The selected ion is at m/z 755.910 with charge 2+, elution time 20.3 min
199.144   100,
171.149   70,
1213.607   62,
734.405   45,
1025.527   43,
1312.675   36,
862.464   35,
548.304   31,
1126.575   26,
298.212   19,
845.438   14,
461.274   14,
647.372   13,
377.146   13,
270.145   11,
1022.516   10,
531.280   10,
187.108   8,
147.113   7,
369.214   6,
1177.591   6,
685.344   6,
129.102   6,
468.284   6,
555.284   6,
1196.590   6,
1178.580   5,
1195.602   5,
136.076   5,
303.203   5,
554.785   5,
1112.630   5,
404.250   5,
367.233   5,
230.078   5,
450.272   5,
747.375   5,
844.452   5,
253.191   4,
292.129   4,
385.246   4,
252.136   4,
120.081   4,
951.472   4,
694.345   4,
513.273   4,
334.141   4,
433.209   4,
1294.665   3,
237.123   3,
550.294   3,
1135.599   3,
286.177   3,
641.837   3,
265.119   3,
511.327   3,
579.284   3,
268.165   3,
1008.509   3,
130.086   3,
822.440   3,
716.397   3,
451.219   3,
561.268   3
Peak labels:
* 147.113 = y1
* 303.203 = y3
* 404.250 = y4
* 461.274 = y5
* 548.304 = y6
* 647.372 = y7
* 734.405 = y8
* 862.464 = y9
* 1025.527 = y10
* 513.273 = y10++
* 1126.575 = y11
* 1213.607 = y12
* 1312.675 = y13
* 199.144 = b2
* 298.212 = b3
* 385.246 = b4
* 129.102 = y1-H2O
* 130.086 = y1-NH3
* 286.177 = y3-NH3
* 531.280 = y6-NH3
* 716.397 = y8-H2O
* 844.452 = y9-H2O
* 845.438 = y9-NH3
* 1008.509 = y10-NH3
* 554.785 = y11-H2O++
* 1195.602 = y12-H2O
* 1196.590 = y12-NH3
* 1294.665 = y13-H2O
* 367.233 = b4-H2O
* 468.284 = b5-H2O
* 171.149 = a2
* 187.108 = int VS
* 237.123 = int TY-CO
* 265.119 = int TY
* 292.129 = int YQ
* 451.219 = int VSTY
* 136.076 = imm. Y
* 555.284 = y11-H2O++ M+1
Candidate: VVVSTYQSVSGTGVK
Match confidence: 0.99
Chemical formula: C66H111N17O23 | Matched intensity: 83% | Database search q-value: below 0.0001 | From protein: Aspartate-semialdehyde dehydrogenase (asd, F0RG43) | Protein positions: 147-161 | Organism: Cellulophaga lytica | Order not shown by the fragments: G13-V14

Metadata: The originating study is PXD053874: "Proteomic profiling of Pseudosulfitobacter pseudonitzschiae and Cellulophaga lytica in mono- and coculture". Species listed for the study: Cellulophaga lytica and Pseudosulfitobacter pseudonitzschiae. Recorded for this sample: material: cells from agar colonies; medium: RMAR agar (1.2% agar). Proteolysis was carried out with trypsin. Measured on Orbitrap Exploris 480 (HCD).